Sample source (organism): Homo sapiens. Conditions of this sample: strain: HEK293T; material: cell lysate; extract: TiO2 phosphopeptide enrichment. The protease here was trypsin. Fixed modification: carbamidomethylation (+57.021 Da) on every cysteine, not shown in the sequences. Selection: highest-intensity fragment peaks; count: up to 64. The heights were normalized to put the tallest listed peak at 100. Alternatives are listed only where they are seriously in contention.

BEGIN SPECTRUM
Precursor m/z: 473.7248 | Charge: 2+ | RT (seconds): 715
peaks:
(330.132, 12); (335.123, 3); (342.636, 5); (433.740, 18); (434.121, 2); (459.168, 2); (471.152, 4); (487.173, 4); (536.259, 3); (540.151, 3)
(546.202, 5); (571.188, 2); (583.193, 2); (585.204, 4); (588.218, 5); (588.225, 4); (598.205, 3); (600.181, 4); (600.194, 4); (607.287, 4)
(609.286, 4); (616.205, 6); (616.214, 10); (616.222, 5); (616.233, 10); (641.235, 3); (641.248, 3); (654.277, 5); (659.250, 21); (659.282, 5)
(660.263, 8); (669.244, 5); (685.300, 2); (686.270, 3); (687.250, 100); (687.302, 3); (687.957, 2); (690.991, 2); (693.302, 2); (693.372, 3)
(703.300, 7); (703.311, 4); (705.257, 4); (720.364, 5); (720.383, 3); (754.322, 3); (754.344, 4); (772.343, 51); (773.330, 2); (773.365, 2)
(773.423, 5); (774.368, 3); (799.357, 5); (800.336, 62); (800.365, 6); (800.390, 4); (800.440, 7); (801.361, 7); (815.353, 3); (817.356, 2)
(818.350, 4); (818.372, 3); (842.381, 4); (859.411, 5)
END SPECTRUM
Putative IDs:
1. SRY(ph)EALK | 0.98
Theoretical neutral mass: 945.4321 Da
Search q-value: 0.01
Protein match: HAUS augmin-like complex subunit 6 (HAUS6, Q7Z4H7)
Residues: 835-841
Residues whose order the peaks leave open: none
Peaks accounted for: 335.123 -> b5-H2O++, 487.173 -> b3, 588.218 -> a4, 598.205 -> b4-H2O, 616.214 -> b4, 669.244 -> b5-H2O, 685.300 -> y5-H2O, 687.250 -> b5, 703.311 -> y5, 772.343 -> a6, 800.336 -> b6, 842.381 -> y6-NH3, 859.411 -> y6